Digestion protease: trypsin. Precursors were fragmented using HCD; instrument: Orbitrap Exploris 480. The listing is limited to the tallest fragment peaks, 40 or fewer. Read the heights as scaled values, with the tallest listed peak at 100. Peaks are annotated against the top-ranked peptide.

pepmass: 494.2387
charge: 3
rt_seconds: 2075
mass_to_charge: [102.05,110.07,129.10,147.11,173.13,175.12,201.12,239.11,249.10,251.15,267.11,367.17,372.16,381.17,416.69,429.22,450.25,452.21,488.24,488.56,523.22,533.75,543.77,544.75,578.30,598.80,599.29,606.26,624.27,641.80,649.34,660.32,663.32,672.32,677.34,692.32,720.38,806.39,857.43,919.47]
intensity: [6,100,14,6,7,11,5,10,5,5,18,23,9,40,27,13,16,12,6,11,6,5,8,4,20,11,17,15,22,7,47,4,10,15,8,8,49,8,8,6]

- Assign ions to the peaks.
  102.05 -> imm(E) | 110.07 -> imm(H) | 175.12 -> y1 | 239.11 -> a2 | 249.10 -> b2-H2O | 267.11 -> b2 | 367.17 -> a3 | 372.16 -> b7-H2O++ | 381.17 -> b7++ | 416.69 -> b8++ | 429.22 -> y8++ | 450.25 -> y4 | 452.21 -> b9++ | 488.24 -> prec-H2O+++ | 488.56 -> prec-NH3+++ | 523.22 -> b5 | 543.77 -> y11++ | 544.75 -> b11++ | 578.30 -> y5 | 598.80 -> y12-H2O++ | 599.29 -> y12-NH3++ | 606.26 -> b6-H2O | 624.27 -> b6 | 649.34 -> y6 | 663.32 -> y13-H2O++ | 672.32 -> y13++ | 720.38 -> y7 | 857.43 -> y8

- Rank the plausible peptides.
    HEQGATHAAQGFAR (prob. 99%)

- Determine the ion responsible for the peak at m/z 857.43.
  The signal at m/z 857.43 corresponds to y8, namely the last 8 residues (HAAQGFAR), charge 1+.

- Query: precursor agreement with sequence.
  The mass error is -1.7 ppm, as the calculated m/z is 494.2395.